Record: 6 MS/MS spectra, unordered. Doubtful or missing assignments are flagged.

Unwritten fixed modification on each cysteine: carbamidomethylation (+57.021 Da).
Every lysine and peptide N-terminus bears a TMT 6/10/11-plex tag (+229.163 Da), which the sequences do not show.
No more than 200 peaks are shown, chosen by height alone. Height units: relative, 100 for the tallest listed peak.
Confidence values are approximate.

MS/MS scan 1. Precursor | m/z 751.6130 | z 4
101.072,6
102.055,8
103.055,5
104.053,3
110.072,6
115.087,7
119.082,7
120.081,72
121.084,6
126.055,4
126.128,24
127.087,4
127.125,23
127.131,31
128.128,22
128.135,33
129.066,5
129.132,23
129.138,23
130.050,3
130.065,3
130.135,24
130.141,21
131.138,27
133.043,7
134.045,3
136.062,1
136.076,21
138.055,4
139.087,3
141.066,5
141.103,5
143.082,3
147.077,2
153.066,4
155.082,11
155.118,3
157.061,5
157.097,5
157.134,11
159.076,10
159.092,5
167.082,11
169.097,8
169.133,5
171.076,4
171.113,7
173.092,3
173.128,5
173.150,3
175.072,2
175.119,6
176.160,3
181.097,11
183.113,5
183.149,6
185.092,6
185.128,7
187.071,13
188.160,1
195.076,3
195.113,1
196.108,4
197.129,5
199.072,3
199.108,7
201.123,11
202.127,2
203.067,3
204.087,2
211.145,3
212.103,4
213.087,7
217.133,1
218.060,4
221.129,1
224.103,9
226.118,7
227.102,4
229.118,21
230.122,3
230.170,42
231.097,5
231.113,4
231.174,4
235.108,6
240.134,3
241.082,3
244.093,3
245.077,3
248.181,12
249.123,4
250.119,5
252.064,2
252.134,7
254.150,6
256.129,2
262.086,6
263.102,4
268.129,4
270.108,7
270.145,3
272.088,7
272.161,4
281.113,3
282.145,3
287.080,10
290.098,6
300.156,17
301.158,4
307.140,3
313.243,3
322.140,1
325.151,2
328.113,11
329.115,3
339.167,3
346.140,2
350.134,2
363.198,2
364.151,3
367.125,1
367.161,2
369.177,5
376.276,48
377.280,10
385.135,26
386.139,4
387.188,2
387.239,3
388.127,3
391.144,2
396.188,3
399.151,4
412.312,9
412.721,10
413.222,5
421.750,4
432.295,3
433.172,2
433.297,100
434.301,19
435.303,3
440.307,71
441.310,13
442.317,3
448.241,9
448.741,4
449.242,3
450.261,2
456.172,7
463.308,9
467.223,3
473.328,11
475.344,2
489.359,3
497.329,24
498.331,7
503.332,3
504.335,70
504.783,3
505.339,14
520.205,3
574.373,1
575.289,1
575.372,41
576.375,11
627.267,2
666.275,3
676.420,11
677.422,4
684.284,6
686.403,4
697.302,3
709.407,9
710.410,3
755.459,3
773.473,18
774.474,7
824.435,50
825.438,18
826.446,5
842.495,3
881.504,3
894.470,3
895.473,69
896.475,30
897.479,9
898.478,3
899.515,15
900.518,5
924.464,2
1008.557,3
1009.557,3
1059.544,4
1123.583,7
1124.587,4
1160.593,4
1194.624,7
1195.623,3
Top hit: no reliable match

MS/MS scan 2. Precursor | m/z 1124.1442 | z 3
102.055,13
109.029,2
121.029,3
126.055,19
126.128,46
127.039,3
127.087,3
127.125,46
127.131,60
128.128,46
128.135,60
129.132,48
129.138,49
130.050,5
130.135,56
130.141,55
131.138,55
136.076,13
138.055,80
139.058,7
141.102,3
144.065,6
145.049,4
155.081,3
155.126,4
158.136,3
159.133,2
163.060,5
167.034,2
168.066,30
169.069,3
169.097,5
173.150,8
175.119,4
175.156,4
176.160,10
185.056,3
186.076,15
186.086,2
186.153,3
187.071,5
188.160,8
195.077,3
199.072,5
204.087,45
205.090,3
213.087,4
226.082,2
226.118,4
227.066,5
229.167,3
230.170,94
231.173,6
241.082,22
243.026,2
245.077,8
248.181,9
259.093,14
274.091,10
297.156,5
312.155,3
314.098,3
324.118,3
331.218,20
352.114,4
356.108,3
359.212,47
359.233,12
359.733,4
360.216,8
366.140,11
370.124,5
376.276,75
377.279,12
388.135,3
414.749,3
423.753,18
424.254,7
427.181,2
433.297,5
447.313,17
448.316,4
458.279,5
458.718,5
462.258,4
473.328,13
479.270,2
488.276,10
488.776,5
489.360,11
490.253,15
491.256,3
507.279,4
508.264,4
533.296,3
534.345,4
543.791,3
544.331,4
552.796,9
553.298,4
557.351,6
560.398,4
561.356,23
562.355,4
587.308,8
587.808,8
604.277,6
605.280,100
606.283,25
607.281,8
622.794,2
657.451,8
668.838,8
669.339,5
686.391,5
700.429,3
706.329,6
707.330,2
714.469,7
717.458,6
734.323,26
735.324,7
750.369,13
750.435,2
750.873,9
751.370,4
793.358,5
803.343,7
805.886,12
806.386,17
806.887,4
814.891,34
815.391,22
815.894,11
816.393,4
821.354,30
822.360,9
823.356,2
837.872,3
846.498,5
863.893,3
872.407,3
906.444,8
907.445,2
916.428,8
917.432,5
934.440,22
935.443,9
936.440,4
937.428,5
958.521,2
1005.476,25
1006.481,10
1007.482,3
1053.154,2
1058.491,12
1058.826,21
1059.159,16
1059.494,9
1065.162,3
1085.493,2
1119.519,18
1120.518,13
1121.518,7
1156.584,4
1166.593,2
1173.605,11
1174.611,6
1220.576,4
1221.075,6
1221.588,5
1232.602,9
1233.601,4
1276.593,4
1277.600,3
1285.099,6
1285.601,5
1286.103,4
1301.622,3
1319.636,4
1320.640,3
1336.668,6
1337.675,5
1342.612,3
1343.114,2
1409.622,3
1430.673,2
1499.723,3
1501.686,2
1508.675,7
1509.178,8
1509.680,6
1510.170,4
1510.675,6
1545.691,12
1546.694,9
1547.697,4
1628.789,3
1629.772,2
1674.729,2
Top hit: none found

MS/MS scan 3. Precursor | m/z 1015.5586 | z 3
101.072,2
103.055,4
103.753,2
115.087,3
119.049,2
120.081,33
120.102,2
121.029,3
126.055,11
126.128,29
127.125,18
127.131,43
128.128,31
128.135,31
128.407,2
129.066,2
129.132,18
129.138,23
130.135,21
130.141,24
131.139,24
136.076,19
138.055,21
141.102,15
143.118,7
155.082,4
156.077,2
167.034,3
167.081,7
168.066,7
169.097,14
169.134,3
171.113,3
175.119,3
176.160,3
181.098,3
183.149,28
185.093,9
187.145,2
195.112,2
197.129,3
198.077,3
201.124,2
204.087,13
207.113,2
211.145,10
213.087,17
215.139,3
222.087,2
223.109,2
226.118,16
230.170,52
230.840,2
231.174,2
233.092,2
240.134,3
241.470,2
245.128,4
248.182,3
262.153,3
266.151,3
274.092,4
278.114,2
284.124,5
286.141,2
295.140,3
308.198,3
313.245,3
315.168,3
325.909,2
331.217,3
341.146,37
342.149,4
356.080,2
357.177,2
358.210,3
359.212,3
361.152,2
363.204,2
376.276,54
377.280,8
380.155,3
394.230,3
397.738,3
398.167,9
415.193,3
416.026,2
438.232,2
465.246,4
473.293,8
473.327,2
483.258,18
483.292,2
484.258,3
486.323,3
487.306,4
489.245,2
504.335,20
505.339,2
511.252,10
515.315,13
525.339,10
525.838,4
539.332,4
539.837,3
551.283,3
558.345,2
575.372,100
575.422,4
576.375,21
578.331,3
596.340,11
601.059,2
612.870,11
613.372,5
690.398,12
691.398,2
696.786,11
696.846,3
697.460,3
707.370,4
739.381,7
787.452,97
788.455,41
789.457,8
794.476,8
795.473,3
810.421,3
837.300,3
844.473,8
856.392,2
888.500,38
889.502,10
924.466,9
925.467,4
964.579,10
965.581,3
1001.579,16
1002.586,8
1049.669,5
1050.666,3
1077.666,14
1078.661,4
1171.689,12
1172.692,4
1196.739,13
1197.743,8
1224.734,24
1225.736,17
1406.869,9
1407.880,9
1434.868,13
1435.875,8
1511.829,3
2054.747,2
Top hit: ERPIS[+79.9663]LGIFPLPAGDGLLTPDAQK with an M+1 precursor
Estimated confidence: 99%
Also possible: -
PTMs: phosphorylation on S5 | Calculated monoisotopic mass: 3042.6561 Da | Matched intensity: 76% | Source protein: C-Jun-amino-terminal kinase-interacting protein 4 (SPAG9, O60271) | Order not fixed by the main ion series: E1-R2, P3-L11, P12-D15, G16-L17
What each peak is:
y1 376.28
y2 504.34
y3 575.37
y4 690.40
y5 787.45
y5++ 394.23
y6 888.50
y7 1001.58
y9 1171.69
y13 1511.83
b2 515.32
y2-H2O 486.32
y3-NH3 558.35
b5-H3PO4 794.48
b5-H3PO4++ 397.74
b7-H3PO4 964.58
b8-H3PO4 1077.67
b8-H3PO4++ 539.33
b9-H3PO4 1224.73
b9-H3PO4++ 612.87
b11-H3PO4 1434.87
a1 331.22
internal-AG 129.07
internal-PA-CO 141.10
internal-LG-CO 143.12
internal-PA 169.10
internal-LG 171.11
internal-PI-CO 183.15
internal-PD-CO 185.09
internal-LT-CO 187.15
internal-LT-H2O 197.13
internal-PI 211.15
internal-PD 213.09
internal-LT 215.14
internal-PAG 226.12
internal-FP 245.13
internal-PDA 284.12
internal-DGL 286.14
internal-PLP 308.20
internal-PAGD 341.15
internal-IFP 358.21
internal-PAGDG 398.17
internal-PAGDGL 511.25
internal-PLPAGD 551.28
Imm-Q 101.07
Imm-F 120.08
whole tag 230.17
tag reporter 126.13
tag reporter 127.13
tag reporter 127.13
tag reporter 128.13
tag reporter 128.14
tag reporter 129.13
tag reporter 129.14
tag reporter 130.14
tag reporter 130.14
tag reporter 131.14
whole tag M+1 231.17
internal-PAGD M+1 342.15
y1 M+1 377.28
y2 M+1 505.34
b8-H3PO4++ M+1 539.84
y3 M+1 576.38
b9-H3PO4++ M+1 613.37
y4 M+1 691.40
y5 M+1 788.46
y5 M+2 789.46
b5-H3PO4 M+1 795.47
y6 M+1 889.50
b7-H3PO4 M+1 965.58
y7 M+1 1002.59
b8-H3PO4 M+1 1078.66
y9 M+1 1172.69
b9-H3PO4 M+1 1225.74
b11-H3PO4 M+1 1435.88

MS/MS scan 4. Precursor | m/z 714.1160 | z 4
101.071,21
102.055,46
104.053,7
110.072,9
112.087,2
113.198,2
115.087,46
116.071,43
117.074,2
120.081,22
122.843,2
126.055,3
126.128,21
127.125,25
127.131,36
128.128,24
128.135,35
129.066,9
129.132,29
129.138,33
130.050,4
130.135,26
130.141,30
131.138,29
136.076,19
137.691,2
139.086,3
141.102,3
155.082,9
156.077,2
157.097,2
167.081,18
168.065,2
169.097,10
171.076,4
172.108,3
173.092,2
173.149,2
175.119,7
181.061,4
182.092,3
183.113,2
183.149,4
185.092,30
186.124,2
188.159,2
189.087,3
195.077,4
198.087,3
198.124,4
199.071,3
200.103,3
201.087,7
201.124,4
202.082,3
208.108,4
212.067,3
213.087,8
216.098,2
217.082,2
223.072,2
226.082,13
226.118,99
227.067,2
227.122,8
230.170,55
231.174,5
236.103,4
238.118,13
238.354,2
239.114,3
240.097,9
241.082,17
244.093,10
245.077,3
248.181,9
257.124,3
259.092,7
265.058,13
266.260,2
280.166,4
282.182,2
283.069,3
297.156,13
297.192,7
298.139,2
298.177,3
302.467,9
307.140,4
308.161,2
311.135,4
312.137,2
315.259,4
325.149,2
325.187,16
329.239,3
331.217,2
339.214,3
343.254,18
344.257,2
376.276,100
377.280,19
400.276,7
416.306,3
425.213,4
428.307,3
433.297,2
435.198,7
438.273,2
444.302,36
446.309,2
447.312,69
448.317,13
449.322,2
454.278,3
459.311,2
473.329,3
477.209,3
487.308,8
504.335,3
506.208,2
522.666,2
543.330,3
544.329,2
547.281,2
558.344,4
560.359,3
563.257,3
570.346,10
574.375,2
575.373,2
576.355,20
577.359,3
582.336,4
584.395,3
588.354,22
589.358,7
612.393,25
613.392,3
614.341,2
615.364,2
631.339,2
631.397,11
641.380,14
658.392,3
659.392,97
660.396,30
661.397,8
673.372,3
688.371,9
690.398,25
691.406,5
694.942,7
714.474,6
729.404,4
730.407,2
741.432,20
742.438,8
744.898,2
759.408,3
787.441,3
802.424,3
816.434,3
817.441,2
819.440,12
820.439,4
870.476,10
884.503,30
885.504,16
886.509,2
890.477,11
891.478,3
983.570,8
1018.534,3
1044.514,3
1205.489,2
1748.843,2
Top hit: not identified

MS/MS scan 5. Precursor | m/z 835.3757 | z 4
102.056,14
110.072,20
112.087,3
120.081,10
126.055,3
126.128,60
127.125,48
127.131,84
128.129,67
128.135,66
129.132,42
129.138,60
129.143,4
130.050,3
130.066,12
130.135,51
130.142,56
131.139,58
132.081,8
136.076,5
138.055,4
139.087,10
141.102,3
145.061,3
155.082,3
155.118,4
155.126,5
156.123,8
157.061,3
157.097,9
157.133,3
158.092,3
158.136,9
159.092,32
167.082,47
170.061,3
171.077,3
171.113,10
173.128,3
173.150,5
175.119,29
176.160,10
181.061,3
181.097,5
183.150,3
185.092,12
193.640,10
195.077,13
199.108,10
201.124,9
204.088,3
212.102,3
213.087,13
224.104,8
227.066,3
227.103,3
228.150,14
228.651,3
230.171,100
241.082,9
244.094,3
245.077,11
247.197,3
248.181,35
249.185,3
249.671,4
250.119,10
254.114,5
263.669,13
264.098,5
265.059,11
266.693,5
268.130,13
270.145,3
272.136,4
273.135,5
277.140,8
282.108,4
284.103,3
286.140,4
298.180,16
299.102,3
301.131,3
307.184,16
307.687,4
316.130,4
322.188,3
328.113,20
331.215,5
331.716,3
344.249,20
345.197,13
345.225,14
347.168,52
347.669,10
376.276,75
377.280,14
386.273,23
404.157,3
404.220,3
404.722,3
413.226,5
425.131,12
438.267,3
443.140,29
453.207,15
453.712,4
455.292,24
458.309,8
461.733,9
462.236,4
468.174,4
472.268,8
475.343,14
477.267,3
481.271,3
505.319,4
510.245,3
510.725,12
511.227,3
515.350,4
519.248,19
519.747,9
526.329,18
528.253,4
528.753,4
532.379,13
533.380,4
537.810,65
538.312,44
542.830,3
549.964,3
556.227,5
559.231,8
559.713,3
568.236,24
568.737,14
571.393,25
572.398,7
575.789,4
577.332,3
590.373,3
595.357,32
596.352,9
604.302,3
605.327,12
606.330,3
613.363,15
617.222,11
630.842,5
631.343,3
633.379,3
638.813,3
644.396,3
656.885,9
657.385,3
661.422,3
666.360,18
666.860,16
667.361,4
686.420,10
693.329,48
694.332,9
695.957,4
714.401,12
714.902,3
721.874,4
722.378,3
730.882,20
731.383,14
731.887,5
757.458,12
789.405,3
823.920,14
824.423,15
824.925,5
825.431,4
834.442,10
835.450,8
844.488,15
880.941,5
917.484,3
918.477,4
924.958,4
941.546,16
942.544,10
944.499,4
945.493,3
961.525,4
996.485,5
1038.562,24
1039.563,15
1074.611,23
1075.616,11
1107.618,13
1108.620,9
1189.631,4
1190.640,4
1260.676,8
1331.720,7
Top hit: none found

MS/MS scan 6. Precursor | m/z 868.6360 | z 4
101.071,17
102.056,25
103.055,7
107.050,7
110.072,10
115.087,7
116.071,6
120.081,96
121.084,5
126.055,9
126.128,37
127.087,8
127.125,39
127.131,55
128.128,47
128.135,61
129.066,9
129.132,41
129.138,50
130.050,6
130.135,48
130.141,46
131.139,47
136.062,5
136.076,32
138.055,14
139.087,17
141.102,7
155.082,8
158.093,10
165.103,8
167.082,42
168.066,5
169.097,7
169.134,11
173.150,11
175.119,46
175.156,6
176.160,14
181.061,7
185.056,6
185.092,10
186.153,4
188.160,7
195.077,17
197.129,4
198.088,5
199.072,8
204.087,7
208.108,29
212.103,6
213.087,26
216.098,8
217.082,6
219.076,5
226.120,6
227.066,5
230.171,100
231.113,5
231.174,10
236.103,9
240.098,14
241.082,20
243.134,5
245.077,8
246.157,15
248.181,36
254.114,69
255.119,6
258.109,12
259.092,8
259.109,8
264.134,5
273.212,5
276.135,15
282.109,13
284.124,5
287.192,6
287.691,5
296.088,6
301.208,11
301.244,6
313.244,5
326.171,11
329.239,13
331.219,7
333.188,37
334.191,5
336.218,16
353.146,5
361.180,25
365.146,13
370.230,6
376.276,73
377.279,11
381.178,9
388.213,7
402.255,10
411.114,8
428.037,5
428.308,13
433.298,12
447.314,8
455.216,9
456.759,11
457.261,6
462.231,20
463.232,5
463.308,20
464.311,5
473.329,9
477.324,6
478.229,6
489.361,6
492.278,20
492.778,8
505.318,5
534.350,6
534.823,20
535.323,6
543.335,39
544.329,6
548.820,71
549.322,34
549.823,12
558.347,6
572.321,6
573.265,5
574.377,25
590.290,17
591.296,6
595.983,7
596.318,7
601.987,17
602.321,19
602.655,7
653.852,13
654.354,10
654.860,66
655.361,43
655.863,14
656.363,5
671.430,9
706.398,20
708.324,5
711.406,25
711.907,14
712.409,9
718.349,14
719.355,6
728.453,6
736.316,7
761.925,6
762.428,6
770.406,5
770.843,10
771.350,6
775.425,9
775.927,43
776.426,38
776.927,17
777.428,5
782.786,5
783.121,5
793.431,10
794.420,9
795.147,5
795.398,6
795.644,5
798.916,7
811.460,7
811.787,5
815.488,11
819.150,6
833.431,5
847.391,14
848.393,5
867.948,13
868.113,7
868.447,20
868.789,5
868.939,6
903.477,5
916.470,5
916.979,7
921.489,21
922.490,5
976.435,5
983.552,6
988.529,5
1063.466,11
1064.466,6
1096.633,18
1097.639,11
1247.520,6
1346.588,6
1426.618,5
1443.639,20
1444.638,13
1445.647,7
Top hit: TAPRQEAIPDLEDS[+79.9663]PPVS[+79.9663]DSEEQQESAR with an M+1 precursor
Estimated confidence: 90%
Also possible: TAPRQEAIPDLEDS[+79.9663]PPVSDS[+79.9663]EEQQESAR with an M+1 precursor - 10%
The doubt is over which residue is modified.
PTMs: phosphorylation on S14 and phosphorylation on S18 | Calculated monoisotopic mass: 3469.5126 Da | Matched intensity: 49% | Source protein: Death-inducer obliterator 1 (DIDO1, Q9BTC0) | Order not fixed by the main ion series: P3-E6, P9-D10, S14-D19
What each peak is, taking the likeliest candidate:
y1 175.12
y2 246.16
y3 333.19
y4 462.23
y5 590.29
y6 718.35
y7 847.39
y8 976.44
y9 1063.47
b1 331.22
b2 402.26
b6++ 456.76
b7 983.55
b7++ 492.28
b8 1096.63
b8++ 548.82
b10++ 654.86
b11++ 711.41
b12++ 775.93
b13++ 833.43
y1-NH3 158.09
y5-NH3 573.27
y11-H3PO4 1247.52
y12-H3PO4 1346.59
y13-H3PO4 1443.64
y14-H3PO4++ 770.84
b15-H3PO4++ 916.47
internal-IPD 326.17
internal-PDLE 455.22
Imm-Q 101.07
Imm-E 102.06
whole tag 230.17
tag reporter 126.13
tag reporter 127.13
tag reporter 127.13
tag reporter 128.13
tag reporter 128.14
tag reporter 129.13
tag reporter 129.14
tag reporter 130.14
tag reporter 130.14
tag reporter 131.14
whole tag M+1 231.17
y3 M+1 334.19
b6++ M+1 457.26
y4 M+1 463.23
b7++ M+1 492.78
b8++ M+1 549.32
b8++ M+2 549.82
y5 M+1 591.30
b10++ M+1 655.36
b10++ M+2 655.86
b10++ M+3 656.36
b11++ M+1 711.91
b11++ M+2 712.41
y6 M+1 719.36
y14-H3PO4++ M+1 771.35
b12++ M+1 776.43
b12++ M+2 776.93
b12++ M+3 777.43
y7 M+1 848.39
b15-H3PO4++ M+1 916.98
y9 M+1 1064.47
b8 M+1 1097.64
y13-H3PO4 M+1 1444.64
y13-H3PO4 M+2 1445.65

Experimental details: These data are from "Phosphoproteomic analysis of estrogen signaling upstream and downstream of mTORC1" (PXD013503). The sample material stems from Homo sapiens. The data come from Q Exactive.